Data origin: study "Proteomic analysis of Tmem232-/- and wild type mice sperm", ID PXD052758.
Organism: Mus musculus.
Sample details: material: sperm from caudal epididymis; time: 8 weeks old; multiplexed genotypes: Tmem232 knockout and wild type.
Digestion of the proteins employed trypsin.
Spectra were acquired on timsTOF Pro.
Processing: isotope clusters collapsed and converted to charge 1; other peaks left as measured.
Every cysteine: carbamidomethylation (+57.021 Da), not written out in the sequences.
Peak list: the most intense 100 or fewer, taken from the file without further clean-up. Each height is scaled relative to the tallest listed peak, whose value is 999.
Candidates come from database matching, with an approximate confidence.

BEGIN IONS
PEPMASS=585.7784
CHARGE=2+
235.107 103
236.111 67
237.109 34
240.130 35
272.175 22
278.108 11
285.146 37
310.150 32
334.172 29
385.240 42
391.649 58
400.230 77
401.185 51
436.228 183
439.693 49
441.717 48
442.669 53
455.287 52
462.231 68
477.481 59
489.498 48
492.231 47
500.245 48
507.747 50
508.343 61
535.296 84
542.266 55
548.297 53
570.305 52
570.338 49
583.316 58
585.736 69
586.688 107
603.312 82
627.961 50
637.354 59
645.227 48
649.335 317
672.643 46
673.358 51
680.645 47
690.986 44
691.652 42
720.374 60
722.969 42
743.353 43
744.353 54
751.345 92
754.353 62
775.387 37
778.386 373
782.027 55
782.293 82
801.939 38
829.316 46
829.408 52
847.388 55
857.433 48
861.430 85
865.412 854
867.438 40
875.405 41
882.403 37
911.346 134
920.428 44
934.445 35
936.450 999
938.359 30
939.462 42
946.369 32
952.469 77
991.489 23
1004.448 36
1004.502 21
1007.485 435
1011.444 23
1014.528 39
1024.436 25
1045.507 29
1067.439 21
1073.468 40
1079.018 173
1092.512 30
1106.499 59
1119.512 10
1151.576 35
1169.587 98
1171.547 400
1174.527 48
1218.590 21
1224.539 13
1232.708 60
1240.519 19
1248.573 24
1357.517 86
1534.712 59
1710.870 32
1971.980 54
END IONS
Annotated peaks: {"936.450": "y8", "865.412": "y7", "1007.485": "y9", "778.386": "y6", "649.335": "y5", "436.228": "y3", "235.107": "b2", "535.296": "y4"}
First choice: YAASENVFNR - 0.99
Calculated mass: 1169.5465 Da
Precursor mass error: -3.7 ppm
Matched intensity: 41%
Bond coverage: 7 of 9
Organism: Mus musculus
Measured neutral mass: 1169.542 Da